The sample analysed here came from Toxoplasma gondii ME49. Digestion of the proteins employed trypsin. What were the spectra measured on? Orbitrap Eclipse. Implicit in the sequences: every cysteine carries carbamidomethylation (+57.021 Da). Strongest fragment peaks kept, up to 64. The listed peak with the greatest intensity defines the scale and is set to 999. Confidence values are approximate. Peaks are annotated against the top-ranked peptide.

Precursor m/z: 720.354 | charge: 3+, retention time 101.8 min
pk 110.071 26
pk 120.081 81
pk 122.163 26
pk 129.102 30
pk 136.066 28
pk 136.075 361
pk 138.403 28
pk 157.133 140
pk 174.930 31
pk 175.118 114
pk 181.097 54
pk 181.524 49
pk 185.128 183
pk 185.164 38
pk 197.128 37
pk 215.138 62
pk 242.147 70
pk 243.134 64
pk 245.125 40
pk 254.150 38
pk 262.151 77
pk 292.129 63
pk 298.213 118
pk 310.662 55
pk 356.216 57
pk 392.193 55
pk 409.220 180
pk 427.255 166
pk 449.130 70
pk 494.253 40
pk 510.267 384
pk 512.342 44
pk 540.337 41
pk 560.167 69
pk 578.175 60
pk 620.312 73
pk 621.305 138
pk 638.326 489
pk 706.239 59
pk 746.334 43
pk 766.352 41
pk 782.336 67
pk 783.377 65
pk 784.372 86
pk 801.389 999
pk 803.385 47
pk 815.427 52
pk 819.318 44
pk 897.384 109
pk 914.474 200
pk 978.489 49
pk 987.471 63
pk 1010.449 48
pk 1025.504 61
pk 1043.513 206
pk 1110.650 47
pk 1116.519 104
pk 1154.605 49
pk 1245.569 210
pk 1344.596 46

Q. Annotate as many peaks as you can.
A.
ion	m/z
y1	175.12
y2	262.15
y3	409.22
y4	510.27
y5	638.33
y6	801.39
y7	914.47
y8	1043.51
y11	1344.60
y12^2	746.33
b2	185.13
b3	298.21
b4	427.26
b5	540.34
b7	815.43
b9	987.47
b10	1116.52
b11	1245.57
y2-NH3	245.13
y3-NH3	392.19
y5-H2O	620.31
y5-NH3	621.31
y5-H2O^2	310.66
y6-H2O	783.38
y6-NH3	784.37
y8-H2O	1025.50
a2	157.13
a5	512.34
int LE-CO	215.14
int LQ	242.15
int LE	243.13
int YQ	292.13
int LLE	356.22
int M(ox)DGE	449.13
imm. F	120.08
imm. Y	136.08

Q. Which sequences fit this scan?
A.
#1 ALLELQM(ox)DGEEIYQTFSR (prob. 0.90)

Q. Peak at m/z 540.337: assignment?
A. The ion observed at m/z 540.337 is b5. It represents the first 5 residues (ALLEL), charge 1+.